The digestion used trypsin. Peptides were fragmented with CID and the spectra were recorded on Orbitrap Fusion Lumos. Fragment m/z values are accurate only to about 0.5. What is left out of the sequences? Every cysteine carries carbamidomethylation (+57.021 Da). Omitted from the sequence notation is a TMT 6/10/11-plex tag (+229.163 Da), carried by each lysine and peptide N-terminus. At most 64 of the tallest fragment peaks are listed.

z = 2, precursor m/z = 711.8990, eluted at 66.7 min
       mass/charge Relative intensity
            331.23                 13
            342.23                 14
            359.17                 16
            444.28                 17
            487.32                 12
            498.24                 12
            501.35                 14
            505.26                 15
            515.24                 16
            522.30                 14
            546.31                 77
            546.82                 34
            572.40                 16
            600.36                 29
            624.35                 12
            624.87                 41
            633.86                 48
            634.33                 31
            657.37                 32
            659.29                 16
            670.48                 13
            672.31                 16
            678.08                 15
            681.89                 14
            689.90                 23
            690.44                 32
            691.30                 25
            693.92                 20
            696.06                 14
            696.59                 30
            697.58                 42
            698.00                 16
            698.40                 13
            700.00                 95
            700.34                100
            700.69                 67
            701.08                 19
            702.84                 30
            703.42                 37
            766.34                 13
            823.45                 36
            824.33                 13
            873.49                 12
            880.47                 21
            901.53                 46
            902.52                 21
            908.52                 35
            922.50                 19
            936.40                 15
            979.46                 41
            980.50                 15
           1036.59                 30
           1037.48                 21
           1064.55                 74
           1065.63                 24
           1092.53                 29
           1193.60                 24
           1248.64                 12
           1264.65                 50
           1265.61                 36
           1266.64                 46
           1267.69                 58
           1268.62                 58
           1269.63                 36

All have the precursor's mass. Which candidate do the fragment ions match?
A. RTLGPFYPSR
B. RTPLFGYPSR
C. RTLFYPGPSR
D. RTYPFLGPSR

Choice A, RTLGPFYPSR.

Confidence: 90%
Annotation: 342.23: y3-NH3; 359.17: y3; 487.32: b2; 505.26: y4-NH3; 522.30: y4; 572.40: a3; 600.36: b3; 624.87: b9++; 657.37: b4; 702.84: precursor-H2O++; 766.34: y6; 823.45: y7; 824.33: y7 M+1; 901.53: b6; 902.52: b6 M+1; 936.40: y8; 1064.55: b7; 1065.63: b7 M+1; 1248.64: b9